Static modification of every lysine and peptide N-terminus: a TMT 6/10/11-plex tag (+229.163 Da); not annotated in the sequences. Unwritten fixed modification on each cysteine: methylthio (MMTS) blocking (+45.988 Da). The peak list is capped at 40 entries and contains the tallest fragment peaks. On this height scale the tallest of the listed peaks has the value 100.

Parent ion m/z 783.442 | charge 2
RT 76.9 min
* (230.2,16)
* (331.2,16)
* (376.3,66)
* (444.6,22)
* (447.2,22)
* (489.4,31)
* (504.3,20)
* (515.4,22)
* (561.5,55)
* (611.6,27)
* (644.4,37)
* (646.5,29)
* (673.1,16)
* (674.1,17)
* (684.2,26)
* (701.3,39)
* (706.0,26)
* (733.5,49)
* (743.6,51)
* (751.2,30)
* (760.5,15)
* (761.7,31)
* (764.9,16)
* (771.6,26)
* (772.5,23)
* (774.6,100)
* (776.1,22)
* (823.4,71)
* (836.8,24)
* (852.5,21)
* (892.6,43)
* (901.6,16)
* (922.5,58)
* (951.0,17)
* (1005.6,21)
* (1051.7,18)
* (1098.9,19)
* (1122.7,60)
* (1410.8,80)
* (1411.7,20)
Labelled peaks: 376.3 [y1+ +K] | 504.3 [y2+ +Q] | 561.5 [y3+ +G] | 823.4 [y5+ +CL] | 922.5 [y6+ +V] | 1051.7 [y7+ +E] | 1122.7 [y8+ +A] | 331.2 [b1+ +T] | 515.4 [b3+ +LA] | 644.4 [b4+ +E] | 743.6 [b5+ +V] | 892.6 [b6+ +C] | 1005.6 [b7+ +L] | 774.6 [parent-H2O++]
Proposed peptide: TLAEVCLGQK
P(correct): 99%
Molecular formula: C62[13C]8H122N14[15N]2O19S2 | Calculated mass: 1564.8723 Da | Matched intensity: 48% | Taxon: Homo sapiens | Residues whose order the peaks leave open: none

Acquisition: Source organism: Homo sapiens. For digestion, trypsin was used. Spectra were recorded on Orbitrap Fusion using CID fragmentation. Fragment tolerance: 0.5 m/z.